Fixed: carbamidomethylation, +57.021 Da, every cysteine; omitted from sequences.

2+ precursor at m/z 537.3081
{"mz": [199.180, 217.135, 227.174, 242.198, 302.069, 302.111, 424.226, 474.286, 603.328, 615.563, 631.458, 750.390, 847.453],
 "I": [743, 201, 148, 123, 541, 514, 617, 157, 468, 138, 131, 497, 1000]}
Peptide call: LLPFEWLR
Match confidence: 0.99
Modified residues: none
Formula: C54H80N12O11
Calculated monoisotopic mass: 1072.6070 Da
Error: -4.9 ppm
Intensity explained: 69%
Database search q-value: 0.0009
Residues the ladder does not order: W6-R8
Explained peaks:
m/z 199.180: a2
m/z 227.174: b2
m/z 424.226: y6^2
m/z 474.286: y3
m/z 603.328: y4
m/z 750.390: y5
m/z 847.453: y6

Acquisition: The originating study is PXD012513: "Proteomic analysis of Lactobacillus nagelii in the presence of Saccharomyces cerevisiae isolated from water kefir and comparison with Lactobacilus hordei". Cultures TCA-precipitated, acetone washed, urea lysis with glass-bead disruption, DTT reduction, chloroacetamide alkylation, trypsin digestion, C18 desalting; nanoLC C18 120 min gradient on Q Exactive HF, data-dependent HCD, label-free. Proteolysis was carried out with trypsin. Acquired on Q Exactive HF with HCD.